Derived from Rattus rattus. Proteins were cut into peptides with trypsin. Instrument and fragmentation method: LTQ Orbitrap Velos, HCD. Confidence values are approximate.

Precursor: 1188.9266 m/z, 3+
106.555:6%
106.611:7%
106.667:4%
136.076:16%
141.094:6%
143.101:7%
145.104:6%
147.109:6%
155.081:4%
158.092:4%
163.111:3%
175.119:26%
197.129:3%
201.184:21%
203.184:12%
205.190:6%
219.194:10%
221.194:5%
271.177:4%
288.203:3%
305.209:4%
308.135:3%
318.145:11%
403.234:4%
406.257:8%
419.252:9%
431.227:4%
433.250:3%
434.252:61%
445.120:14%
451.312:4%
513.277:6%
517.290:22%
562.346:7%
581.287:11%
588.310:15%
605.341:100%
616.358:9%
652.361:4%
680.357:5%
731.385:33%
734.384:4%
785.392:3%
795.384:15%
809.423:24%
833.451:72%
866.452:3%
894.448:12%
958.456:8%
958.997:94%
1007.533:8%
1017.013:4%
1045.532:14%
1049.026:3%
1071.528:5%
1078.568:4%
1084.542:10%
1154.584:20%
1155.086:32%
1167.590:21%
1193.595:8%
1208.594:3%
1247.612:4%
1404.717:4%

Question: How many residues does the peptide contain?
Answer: 28 amino acid residues.

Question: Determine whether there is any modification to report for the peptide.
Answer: Yes. Modification list: an iTRAQ 8-plex tag on the N-terminus and oxidation on M2.

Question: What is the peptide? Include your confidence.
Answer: [iTRAQ8plex]-EM[Oxidation]VDYIADYLDGIEGRPVYPDVEPGYLR
Reliability: very strong
Not ruled out: -

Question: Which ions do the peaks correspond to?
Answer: imm Y at 136.076 | internal-PG at 155.081 | y1-NH3 at 158.092 | y1 at 175.119 | internal-PV at 197.129 | y2-NH3 at 271.177 | y2 at 288.203 | cleaved tag at 305.209 | internal-PGY at 318.145 | a1 at 406.257 | internal-PGYL at 431.227 | y3-H2O at 433.250 | b1 at 434.252 | b2-CH4SO at 517.290 | b2 at 581.287 | y5-NH3 at 588.310 | y5 at 605.341 | b3-CH4SO at 616.358 | a3 at 652.361 | b3 at 680.357 | b4-CH4SO at 731.385 | y6 at 734.384 | b4 at 795.384 | y14^2+ at 809.423 | y7 at 833.451 | b5-CH4SO at 894.448 | b5 at 958.456 | y17^2+ at 958.997 | b6-CH4SO at 1007.533 | y9 at 1045.532 | b6 at 1071.528 | b7-CH4SO at 1078.568 | y20^2+ at 1154.584 | y20^2+ isotope at 1155.086 | p-CH4SO^3+ at 1167.590 | b8-CH4SO at 1193.595 | y10 at 1208.594 | y22^2+ at 1247.612 | y12 at 1404.717

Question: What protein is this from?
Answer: Aromatic-L-amino-acid decarboxylase (Ddc, P14173, Rattus norvegicus), residues 12 to 39 (shared; other genes: 1).

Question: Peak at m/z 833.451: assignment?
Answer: The signal at m/z 833.451 corresponds to y7, namely the last 7 residues (VEPGYLR), charge 1+.

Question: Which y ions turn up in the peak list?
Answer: y1, y2, y5, y6, y7, y9, y10, y12, y14, y17, y20 and y22.